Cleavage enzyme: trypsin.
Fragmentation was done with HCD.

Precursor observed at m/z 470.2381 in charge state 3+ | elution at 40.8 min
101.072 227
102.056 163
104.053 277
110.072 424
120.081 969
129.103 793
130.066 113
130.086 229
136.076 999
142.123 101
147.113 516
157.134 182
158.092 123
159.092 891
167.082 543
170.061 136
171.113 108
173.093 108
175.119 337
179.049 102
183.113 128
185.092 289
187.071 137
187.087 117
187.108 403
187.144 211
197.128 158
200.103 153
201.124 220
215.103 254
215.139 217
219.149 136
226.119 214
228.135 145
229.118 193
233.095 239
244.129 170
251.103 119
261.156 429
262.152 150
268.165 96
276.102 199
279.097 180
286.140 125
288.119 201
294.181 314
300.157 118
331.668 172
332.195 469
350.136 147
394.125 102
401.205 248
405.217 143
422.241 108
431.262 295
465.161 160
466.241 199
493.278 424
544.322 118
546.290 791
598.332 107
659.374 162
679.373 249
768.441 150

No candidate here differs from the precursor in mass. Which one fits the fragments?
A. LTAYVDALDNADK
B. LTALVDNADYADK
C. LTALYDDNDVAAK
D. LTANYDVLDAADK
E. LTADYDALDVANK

E = LTADYDALDVANK. b and y ions matched to peaks: 2 for A, 2 for B, 2 for C, 2 for D and 8 for E.

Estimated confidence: 99%
Peaks accounted for: 147.11 (y1) | 261.16 (y2) | 332.20 (y3) | 431.26 (y4) | 546.29 (y5) | 659.37 (y6) | 215.14 (b2) | 401.21 (b4) | 129.10 (y1-H2O) | 130.09 (y1-NH3) | 244.13 (y2-NH3) | 197.13 (b2-H2O) | 268.17 (b3-H2O) | 187.14 (a2) | 286.14 (int DVA) | 288.12 (int TAD) | 300.16 (int DAL) | 350.14 (int ADY) | 394.13 (int DYD) | 465.16 (int ADYD) | 136.08 (immonium Y)